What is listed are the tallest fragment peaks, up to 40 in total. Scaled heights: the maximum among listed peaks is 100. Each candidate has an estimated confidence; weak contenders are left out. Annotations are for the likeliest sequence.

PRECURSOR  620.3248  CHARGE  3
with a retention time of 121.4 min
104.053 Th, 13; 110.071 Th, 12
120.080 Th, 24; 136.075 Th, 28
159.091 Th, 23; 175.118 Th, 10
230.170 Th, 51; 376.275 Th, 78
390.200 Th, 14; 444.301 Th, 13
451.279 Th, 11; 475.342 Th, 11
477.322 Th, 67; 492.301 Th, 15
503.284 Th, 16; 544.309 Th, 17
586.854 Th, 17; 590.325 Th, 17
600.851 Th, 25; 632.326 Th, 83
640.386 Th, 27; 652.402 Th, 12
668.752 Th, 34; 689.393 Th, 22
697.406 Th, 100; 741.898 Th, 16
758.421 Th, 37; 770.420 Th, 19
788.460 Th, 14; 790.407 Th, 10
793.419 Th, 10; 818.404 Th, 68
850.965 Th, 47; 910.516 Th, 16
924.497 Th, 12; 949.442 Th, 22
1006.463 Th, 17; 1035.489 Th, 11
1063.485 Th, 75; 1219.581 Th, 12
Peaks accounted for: y4 697.406, b3 632.326, y1 376.275, b7 1063.485, b4 818.404, y2 477.322, whole tag 230.170, Imm-Y 136.075, y3 640.386, Imm-W 159.091, b5 949.442, b6 1006.463, y7 910.516, b2 503.284, b1 390.200, Imm-M 104.053, b9 1219.581, a7 1035.489, a4 790.407
Leading candidate: [TMT6plex]-C[Carbamidomethyl]IEWMGGVGYTK[TMT6plex]
Confidence: 99%
Alternatives: -
Precursor error: +0.1 ppm
Intensity explained: 65%
Protein: Short/branched chain specific acyl-CoA dehydrogenase, mitochondrial (ACADSB, A0ABI7X857)
Residues: 421-432
Species: Felis catus

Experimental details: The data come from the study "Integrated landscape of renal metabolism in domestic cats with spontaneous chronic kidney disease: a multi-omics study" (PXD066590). Biological source: Felis catus. The sample: material: kidney medulla. Enzyme used for proteolysis: trypsin. MS used: Orbitrap Fusion Lumos.